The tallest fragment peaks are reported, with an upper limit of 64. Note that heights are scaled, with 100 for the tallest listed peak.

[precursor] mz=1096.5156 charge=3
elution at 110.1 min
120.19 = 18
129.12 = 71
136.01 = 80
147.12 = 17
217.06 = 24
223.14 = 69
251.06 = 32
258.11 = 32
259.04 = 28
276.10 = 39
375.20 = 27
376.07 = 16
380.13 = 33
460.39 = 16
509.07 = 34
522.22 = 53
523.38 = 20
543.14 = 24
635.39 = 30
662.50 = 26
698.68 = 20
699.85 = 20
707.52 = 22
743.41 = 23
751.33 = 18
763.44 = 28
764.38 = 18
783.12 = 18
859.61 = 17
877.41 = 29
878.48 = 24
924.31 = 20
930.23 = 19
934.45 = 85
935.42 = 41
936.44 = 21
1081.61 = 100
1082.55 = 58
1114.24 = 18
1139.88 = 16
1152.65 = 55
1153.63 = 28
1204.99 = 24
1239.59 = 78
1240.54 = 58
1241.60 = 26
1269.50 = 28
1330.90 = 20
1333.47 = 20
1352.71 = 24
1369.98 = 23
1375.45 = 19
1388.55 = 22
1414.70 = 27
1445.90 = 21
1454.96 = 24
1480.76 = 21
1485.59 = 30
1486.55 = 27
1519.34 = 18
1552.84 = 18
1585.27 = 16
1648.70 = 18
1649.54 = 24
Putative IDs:
#1 SYEELEENYTRAYSEALSAFGNGALFVEK	99%
Modifications: none
Share of listed intensity explained: 75%
Backbone bonds with an ion: 22 of 28
Interpreted peaks:
120.19 = 18 imm. F
129.12 = 71 y1-H2O
136.01 = 80 imm. Y
147.12 = 17 y1
217.06 = 24 none
223.14 = 69 a2
251.06 = 32 b2
258.11 = 32 y2-H2O
259.04 = 28 none
276.10 = 39 y2
375.20 = 27 y3
376.07 = 16 none
380.13 = 33 b3
460.39 = 16 none
509.07 = 34 b4
522.22 = 53 y4
523.38 = 20 y4 iso1
543.14 = 24 none
635.39 = 30 y5
662.50 = 26 none
698.68 = 20 none
699.85 = 20 none
707.52 = 22 none
743.41 = 23 b12 2+
751.33 = 18 b6
763.44 = 28 y7
764.38 = 18 y7 iso1
783.12 = 18 none
859.61 = 17 none
877.41 = 29 y8
878.48 = 24 none
924.31 = 20 b15-NH3 2+ or b15-H2O 2+
930.23 = 19 none
934.45 = 85 y9
935.42 = 41 y9 iso1
936.44 = 21 none
1081.61 = 100 y10
1082.55 = 58 y10 iso1
1114.24 = 18 none
1139.88 = 16 none
1152.65 = 55 y11
1153.63 = 28 y11 iso1
1204.99 = 24 y22 2+
1239.59 = 78 y12
1240.54 = 58 y12 iso1
1241.60 = 26 none
1269.50 = 28 y23 2+
1330.90 = 20 none
1333.47 = 20 y24 2+
1352.71 = 24 y13
1369.98 = 23 none
1375.45 = 19 none
1388.55 = 22 none
1414.70 = 27 b11
1445.90 = 21 y26-H2O 2+
1454.96 = 24 y26 2+
1480.76 = 21 none
1485.59 = 30 b12
1486.55 = 27 b12 iso1
1519.34 = 18 y27 2+
1552.84 = 18 y15
1585.27 = 16 none
1648.70 = 18 b13
1649.54 = 24 none

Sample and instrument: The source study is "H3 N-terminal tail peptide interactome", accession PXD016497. Derived from Xenopus laevis. Conditions of this sample: material: egg extract; extract: biotinylated H3.3 N-terminal tail peptide pull-down, streptavidin beads. The protease here was trypsin. Mass spectrometer: Orbitrap Fusion. Fragmentation method: HCD. Fragment m/z values are accurate only to about 0.5.